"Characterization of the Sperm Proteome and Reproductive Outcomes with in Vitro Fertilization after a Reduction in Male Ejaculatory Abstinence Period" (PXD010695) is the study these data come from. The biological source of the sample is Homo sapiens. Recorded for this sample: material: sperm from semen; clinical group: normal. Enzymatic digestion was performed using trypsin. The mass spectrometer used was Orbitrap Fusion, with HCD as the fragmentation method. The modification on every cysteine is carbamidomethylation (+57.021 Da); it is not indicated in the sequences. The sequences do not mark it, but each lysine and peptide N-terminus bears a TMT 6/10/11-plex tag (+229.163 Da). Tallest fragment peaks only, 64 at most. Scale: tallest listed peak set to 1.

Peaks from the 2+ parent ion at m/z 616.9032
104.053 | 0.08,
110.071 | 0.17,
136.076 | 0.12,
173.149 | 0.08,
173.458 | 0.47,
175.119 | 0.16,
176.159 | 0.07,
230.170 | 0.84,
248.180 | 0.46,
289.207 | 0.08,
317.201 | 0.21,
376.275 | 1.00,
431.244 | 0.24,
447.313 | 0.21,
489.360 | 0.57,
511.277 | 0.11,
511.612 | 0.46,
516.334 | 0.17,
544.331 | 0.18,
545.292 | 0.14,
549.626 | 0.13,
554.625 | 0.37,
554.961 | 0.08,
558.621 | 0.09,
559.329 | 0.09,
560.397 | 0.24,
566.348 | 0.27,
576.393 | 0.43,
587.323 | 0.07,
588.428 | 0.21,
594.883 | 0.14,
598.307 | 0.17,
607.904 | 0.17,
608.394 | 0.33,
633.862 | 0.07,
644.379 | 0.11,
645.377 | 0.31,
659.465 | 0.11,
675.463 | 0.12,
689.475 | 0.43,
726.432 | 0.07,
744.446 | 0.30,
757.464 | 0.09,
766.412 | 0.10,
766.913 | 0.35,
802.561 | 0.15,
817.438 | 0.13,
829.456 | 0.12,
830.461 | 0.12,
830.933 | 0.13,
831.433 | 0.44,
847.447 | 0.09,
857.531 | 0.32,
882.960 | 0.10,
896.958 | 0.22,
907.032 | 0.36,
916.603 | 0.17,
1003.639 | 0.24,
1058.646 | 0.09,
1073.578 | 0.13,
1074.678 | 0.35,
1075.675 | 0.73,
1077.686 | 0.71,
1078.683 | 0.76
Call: SNLTVLK
Posterior probability: 99%
Chemical formula: C50[13C]8H103N11[15N]2O15
Theoretical neutral mass: 1231.7906 Da
Matched intensity: 35%
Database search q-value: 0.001
Measured neutral mass: 1231.792 Da
Residues the ladder does not order: none
Annotated peaks: 376.28 is y1, 230.17 is tag ion, 489.36 is y2, 689.48 is y4, 608.39 is prec-NH3 2+, 857.53 is b6, 645.38 is b4, 744.45 is b5, 431.24 is b2, 588.43 is y3, 317.20 is b1, 544.33 is b3, 516.33 is a3, 916.60 is y6, 802.56 is y5, 289.21 is a1, 726.43 is b5-H2O